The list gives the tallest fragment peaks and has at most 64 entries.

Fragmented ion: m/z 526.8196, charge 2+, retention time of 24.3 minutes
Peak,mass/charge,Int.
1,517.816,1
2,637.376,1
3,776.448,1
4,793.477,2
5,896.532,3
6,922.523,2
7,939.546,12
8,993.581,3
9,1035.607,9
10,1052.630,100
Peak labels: precursor-18^2+ = 517.816 | b6 = 637.376 | b7-17 = 776.448 | b7 = 793.477 | y8 = 896.532 | precursor = 1052.630
Top hit: RPQALARQL
Match confidence: 0.90
PTMs: none; Theoretical neutral mass: 1051.6251 Da; Error: -0.4 ppm; Bond coverage: 3 of 8; From protein: DNA-binding death effector domain-containing protein 2 (DEDD2, Q8WXF8); Residues: 221-229; Species: Homo sapiens; Neutral mass: 1051.625 Da; Order not shown by the fragments: P2-A6, Q8-L9

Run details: Source organism: Homo sapiens. Take into account that no protease digestion was applied to these peptides. The instrument was Q Exactive.